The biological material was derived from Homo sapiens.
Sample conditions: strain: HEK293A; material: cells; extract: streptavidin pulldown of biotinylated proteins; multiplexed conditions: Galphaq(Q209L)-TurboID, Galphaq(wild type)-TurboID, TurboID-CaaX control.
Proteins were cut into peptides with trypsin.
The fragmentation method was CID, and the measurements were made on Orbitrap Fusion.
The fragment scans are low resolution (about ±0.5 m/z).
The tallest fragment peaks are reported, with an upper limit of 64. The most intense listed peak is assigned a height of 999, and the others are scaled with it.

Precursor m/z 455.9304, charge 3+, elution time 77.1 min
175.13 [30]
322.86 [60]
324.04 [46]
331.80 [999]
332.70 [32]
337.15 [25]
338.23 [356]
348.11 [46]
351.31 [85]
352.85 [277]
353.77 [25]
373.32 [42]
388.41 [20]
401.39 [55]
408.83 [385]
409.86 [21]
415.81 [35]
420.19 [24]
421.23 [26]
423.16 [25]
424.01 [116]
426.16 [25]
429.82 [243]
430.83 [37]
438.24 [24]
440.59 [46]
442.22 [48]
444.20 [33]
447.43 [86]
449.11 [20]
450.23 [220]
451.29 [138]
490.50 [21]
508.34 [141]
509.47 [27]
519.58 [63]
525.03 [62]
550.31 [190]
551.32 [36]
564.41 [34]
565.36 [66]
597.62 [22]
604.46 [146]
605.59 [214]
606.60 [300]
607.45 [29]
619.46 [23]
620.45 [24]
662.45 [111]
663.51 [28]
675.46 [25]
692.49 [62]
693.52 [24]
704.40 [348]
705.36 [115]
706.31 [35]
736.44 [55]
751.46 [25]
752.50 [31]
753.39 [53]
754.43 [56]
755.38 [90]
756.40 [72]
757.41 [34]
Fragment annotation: y_1 at 451.29; y_2 at 508.34; y_3 at 565.36; y_4 at 662.45; y_4(2+) at 331.80; y_6(2+) at 408.83; b_2 at 550.31; b_4 at 704.40; b_4(2+) at 352.85; b_6(2+) at 429.82; parent-H2O(3+) at 450.23; y_2 M+1 at 509.47; b_2 M+1 at 551.32; y_4 M+1 at 663.51; b_4 M+1 at 705.36
Best candidate: (+304.21)-MNPGPGGK(+304.21)
P(correct): 0.99
Could also be: -
PTMs: a TMTpro tag on the N-terminus and a TMTpro tag on K8
Elemental formula: C47[13C]14H102N12[15N]4O16S
Monoisotopic mass: 1364.7732 Da
Mass error: -2.8 ppm
Bonds covered: 5 of 7
Species: Homo sapiens
Residues the ladder does not order: M1-N2, P3-G4